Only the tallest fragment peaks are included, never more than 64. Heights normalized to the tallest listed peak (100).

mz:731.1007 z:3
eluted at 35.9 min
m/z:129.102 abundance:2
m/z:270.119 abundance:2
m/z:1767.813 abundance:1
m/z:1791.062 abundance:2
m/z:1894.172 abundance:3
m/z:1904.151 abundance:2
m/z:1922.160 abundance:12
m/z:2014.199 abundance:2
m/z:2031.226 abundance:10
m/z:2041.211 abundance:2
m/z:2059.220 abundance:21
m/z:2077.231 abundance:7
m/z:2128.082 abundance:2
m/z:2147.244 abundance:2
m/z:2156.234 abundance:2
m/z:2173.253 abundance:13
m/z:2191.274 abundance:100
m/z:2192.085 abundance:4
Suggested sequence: VARRLIWEKNLKTVTLHN
ID confidence: uncertain, 60%
Lower-ranked matches: n/a
Precursor neutral mass: 2190.280 Da
Peak labels: 270.119 -> y(2), 1791.062 -> b(15)-18, 1894.172 -> a(16), 1904.151 -> b(16)-18, 1922.160 -> b(16), 2031.226 -> a(17), 2041.211 -> b(17)-18, 2059.220 -> b(17), 2191.274 -> precursor

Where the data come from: Sample from Bos taurus. Immunopeptidomics of Theileria parva-infected bovine lymphocyte cell lines with defined BoLA genotypes, to identify parasite peptides presented by BoLA-I and BoLA-DR as candidate T-cell antigens. These runs hold BoLA-DR (ILA-21) eluted peptides from individual cell lines, split into pooled odd and even HPLC fractions. Sample preparation did not include digestion with a protease.